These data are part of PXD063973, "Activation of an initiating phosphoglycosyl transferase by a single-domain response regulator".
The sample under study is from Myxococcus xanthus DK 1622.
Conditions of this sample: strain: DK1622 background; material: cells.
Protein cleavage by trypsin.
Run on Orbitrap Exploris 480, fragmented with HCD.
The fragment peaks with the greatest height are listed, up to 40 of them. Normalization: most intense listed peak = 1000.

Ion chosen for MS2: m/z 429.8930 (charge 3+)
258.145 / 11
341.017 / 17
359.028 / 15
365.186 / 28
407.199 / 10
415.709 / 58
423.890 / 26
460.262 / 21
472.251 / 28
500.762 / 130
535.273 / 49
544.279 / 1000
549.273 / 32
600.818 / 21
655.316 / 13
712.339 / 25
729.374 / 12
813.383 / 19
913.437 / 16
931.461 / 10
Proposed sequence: SLSGLTGPDRER (confidence 99%)
Monoisotopic mass: 1286.6579 Da
Mass error: -0.5 ppm
Intensity explained: 93%
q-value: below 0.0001
Species: Myxococcus xanthus
Measured neutral mass: 1286.657 Da
Ion assignments: y_10 2+ at 544.28, y_9 2+ at 500.76, y_7 2+ at 415.71, y_10-H2O 2+ at 535.27, y_8 2+ at 472.25, y_6 2+ at 365.19, precursor-H2O 3+ at 423.89, y_6-NH3 at 712.34, y_3 at 460.26, y_11 2+ at 600.82, y_7-NH3 at 813.38, y_5-NH3 at 655.32, int LSG at 258.15, y_7-NH3 2+ at 407.20